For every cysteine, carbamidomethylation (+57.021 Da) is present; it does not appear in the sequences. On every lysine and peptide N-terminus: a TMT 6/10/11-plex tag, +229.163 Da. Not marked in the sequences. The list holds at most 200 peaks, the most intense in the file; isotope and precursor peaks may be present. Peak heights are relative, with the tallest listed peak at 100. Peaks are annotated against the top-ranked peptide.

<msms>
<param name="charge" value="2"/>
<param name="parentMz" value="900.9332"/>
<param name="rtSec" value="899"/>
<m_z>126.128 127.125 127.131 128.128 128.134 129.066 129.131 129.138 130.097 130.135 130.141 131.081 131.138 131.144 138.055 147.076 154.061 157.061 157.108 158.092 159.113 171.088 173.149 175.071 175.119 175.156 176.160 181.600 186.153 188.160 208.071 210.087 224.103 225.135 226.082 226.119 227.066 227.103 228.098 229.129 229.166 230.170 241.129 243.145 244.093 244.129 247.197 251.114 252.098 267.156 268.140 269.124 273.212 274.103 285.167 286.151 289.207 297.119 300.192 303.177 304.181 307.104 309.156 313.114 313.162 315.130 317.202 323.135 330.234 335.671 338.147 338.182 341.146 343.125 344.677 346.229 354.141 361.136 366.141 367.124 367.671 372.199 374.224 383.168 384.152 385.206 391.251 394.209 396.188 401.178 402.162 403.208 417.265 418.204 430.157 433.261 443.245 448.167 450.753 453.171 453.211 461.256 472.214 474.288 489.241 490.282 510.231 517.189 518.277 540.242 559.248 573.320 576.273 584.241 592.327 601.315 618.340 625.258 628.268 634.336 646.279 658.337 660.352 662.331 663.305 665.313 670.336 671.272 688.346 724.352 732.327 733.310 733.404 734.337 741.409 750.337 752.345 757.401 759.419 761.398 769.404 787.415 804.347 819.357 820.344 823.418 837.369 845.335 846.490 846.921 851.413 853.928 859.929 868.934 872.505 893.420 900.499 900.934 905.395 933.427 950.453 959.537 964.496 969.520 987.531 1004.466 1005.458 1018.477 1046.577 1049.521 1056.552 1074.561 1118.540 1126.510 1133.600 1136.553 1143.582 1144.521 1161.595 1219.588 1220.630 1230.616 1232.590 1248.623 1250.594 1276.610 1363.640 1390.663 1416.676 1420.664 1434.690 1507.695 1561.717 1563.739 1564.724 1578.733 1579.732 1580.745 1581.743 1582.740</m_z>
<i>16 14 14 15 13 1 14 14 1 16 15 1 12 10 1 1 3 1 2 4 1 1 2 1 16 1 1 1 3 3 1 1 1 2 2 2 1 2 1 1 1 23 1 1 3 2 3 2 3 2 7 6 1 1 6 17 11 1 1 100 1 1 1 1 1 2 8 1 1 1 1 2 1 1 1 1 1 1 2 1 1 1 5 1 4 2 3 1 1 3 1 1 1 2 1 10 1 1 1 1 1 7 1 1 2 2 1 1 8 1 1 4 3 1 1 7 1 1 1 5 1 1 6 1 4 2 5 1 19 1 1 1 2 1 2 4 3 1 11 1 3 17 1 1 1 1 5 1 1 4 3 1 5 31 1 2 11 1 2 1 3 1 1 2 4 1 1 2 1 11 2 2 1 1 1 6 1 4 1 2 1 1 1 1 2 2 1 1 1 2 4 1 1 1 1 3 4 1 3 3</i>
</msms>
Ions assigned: 175.119 is y1 +R | 303.177 is y2 +Q | 418.204 is y3 +D | 489.241 is y4 +A | 576.273 is y5 +S | 663.305 is y6 +S | 750.337 is y7 +S | 837.369 is y8 +S | 950.453 is y9 +I | 1049.521 is y10 +V | 1136.553 is y11 +S | 317.202 is b1 +S | 374.224 is b2 +G | 461.256 is b3 +S | 518.277 is b4 +G | 665.313 is b5 +M[+15.9949] | 752.345 is b6 +S | 851.413 is b7 +V | 964.496 is b8 +I | 157.108 is y1-H2O | 158.092 is y1-NH3 | 285.167 is y2-H2O | 286.151 is y2-NH3 | 401.178 is y3-NH3 | 472.214 is y4-NH3 | 559.248 is y5-NH3 | 646.279 is y6-NH3 | 732.327 is y7-H2O | 733.310 is y7-NH3 | 819.357 is y8-H2O | 820.344 is y8-NH3 | 933.427 is y9-NH3 | 1118.540 is y11-H2O | 1219.588 is y12-CH4SO | 1276.610 is y13-CH4SO | 1363.640 is y14-CH4SO | 1420.664 is y15-CH4SO | 443.245 is b3-H2O | 601.315 is b5-CH4SO | 688.346 is b6-CH4SO | 734.337 is b6-H2O | 787.415 is b7-CH4SO | 900.499 is b8-CH4SO | 987.531 is b9-CH4SO | 1074.561 is b10-CH4SO | 1161.595 is b11-CH4SO | 1248.623 is b12-CH4SO | 1434.690 is b14-CH4SO | 289.207 is a1 | 346.229 is a2 | 433.261 is a3 | 490.282 is a4 | 724.352 is a6 | 823.418 is a7 | 868.934 is prec-CH4SO++ | 900.934 is prec++ | 147.076 is int(SS-CO) | 157.061 is int(SS-H2O) | 175.071 is int(SS) | 244.093 is int(DQ) | 274.103 is int(SAD) | 300.192 is int(SVI) | 315.130 is int(ADQ) | 361.136 is int(SSAD) | 402.162 is int(SADQ) | 230.170 is whole tag | 126.128 is tag reporter | 127.125 is tag reporter | 127.131 is tag reporter | 128.128 is tag reporter | 128.134 is tag reporter | 129.131 is tag reporter | 129.138 is tag reporter | 130.135 is tag reporter | 130.141 is tag reporter | 131.138 is tag reporter | 131.144 is tag reporter | 304.181 is y2 isotope
Interpretation: SGSGM[+15.9949]SVISSSSADQR [99%]
Modifications: oxidation on M5 | Elemental formula: C67[13C]4H122N21[15N]O30S | Precursor mass error: -0.2 ppm | Explained intensity: 73% | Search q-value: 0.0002 | Source protein: Intersectin-1 (Itsn1, Q9WVE9) | Residues: 313-328 | Species: Rattus norvegicus | Stretches of unproven order: none

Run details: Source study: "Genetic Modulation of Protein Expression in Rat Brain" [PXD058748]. organism=Rattus norvegicus. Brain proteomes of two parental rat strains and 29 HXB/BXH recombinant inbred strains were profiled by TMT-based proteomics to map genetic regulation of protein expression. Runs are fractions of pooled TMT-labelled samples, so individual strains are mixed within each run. Sample details: material: whole brain. Digestion protease: trypsin. The instrument in this experiment was Orbitrap Fusion; ions were fragmented by HCD.